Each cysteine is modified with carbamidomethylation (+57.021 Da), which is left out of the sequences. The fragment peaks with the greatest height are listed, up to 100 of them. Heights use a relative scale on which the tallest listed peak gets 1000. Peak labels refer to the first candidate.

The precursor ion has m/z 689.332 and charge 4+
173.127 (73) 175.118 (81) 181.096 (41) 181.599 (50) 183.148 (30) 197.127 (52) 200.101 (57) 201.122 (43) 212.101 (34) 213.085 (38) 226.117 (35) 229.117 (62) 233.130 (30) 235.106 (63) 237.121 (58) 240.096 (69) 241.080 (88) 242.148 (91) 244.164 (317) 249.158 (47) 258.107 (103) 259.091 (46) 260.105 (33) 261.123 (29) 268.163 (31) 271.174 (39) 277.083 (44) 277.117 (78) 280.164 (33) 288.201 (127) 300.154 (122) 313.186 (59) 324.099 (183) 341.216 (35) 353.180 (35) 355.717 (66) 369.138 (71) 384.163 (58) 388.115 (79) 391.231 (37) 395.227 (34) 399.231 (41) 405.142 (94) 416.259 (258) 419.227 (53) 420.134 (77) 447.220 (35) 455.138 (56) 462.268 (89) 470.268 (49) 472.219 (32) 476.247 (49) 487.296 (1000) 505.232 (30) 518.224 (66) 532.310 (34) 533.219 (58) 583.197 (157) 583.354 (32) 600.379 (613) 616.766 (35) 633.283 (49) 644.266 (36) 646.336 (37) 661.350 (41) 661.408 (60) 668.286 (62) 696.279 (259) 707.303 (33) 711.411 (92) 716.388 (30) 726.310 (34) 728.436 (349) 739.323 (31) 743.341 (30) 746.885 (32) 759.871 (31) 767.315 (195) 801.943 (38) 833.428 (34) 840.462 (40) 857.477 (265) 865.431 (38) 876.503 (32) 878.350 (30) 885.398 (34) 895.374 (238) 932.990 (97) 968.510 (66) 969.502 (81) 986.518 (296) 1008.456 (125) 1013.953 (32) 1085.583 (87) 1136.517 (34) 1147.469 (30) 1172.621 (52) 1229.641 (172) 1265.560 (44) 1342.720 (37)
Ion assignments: 175.118 = y1 +R | 288.201 = y2 +L | 416.259 = y3 +Q | 487.296 = y4 +A | 600.379 = y5 +L | 728.436 = y6 +Q | 857.477 = y7 +E | 986.518 = y8 +E | 1085.583 = y9 +V | 1172.621 = y10 +S | 1229.641 = y11 +G | 1342.720 = y12 +I | 324.099 = b2 +YC | 455.138 = b3 +M | 583.197 = b4 +Q | 696.279 = b5 +L | 767.315 = b6 +A | 895.374 = b7 +Q | 1008.456 = b8 +I | 1136.517 = b9 +Q | 1265.560 = b10 +E | 271.174 = y2-NH3 | 399.231 = y3-NH3 | 470.268 = y4-NH3 | 583.354 = y5-NH3 | 711.411 = y6-NH3 | 968.510 = y8-H2O | 969.502 = y8-NH3 | 878.350 = b7-NH3 | 668.286 = a5 | 739.323 = a6 | 200.101 = internal AQ | 201.122 = internal VE-CO | 229.117 = internal VE | 233.130 = internal M[Oxidation]I-CO | 240.096 = internal QE-H2O | 241.080 = internal EE-H2O | 242.148 = internal QL | 258.107 = internal QE | 259.091 = internal EE | 260.105 = internal MQ | 261.123 = internal M[Oxidation]I | 277.083 = internal EM[Oxidation] | 313.186 = internal QLA | 405.142 = internal QEM[Oxidation] | 420.134 = internal CMQ | 518.224 = internal IQEM[Oxidation] | 533.219 = internal CMQL
Sequence: YCMQLAQIQEM[Oxidation]IGSVEEQLAQLR
ID confidence: firm
Modifications: oxidation on M11

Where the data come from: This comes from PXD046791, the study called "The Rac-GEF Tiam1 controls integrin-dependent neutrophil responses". Material from Mus musculus was analysed. The study asks how the Rac-GEF Tiam1 controls neutrophil adhesion, migration and effector responses. Proteins binding nucleotide-free GST-Rac1-G15A were pulled down from fMLP-stimulated wild type and Tiam1 knockout mouse neutrophils and identified by mass spectrometry. Conditions of this sample: material: neutrophils; treatment: fMLP; bait GST-Rac1-G15A; extract: GST-Rac1-G15A pull-down, high-pH reversed-phase fractions. Protease used: trypsin. Measured on Orbitrap Fusion Lumos (HCD).